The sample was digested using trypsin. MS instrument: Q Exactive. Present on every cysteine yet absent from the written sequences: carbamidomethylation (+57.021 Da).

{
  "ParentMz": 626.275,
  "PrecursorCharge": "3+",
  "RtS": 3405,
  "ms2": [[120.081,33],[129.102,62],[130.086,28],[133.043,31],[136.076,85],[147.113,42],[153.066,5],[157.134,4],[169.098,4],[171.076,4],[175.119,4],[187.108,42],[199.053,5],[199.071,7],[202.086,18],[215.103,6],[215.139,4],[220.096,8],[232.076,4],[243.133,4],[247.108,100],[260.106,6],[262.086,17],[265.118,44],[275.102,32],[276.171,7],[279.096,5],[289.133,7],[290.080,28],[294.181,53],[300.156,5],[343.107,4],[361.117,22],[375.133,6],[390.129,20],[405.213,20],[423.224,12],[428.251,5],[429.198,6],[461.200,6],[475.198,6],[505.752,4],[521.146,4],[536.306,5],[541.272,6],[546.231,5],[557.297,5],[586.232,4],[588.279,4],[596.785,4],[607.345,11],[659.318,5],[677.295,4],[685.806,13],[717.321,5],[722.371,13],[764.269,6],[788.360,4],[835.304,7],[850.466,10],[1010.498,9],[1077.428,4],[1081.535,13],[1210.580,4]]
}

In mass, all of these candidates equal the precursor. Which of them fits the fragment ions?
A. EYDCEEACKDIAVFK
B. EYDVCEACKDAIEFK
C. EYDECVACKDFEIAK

EYDVCEACKDAIEFK, option B.

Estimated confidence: firm, 99%
Peaks accounted for:
147.11 → y1+
294.18 → y2+
423.22 → y3+
536.31 → y4+
607.35 → y5+
722.37 → y6+
850.47 → y7+
1010.50 → y8+
505.75 → y8++
1081.54 → y9+
541.27 → y9++
1210.58 → y10+
685.81 → y11++
129.10 → y1-H2O+
130.09 → y1-NH3+
276.17 → y2-H2O+
405.21 → y3-H2O+
596.79 → y10-H2O++
677.30 → y11-NH3++
275.10 → b2-H2O+
390.13 → b3-H2O+
265.12 → a2+
187.11 → int(DV-CO)
215.10 → int(DV)
215.14 → int(IE-CO)
232.08 → int(AC)
243.13 → int(IE)
260.11 → int(VC)
262.09 → int(CE-CO)
279.10 → int(YD)
289.13 → int(CK)
290.08 → int(CE)
300.16 → int(DAI)
343.11 → int(CEA-H2O)
361.12 → int(CEA)
375.13 → int(DVC)
428.25 → int(KDAI)
429.20 → int(DAIE)
475.20 → int(ACKD)
521.15 → int(CEAC)
120.08 → imm F
133.04 → imm C(cam)
136.08 → imm Y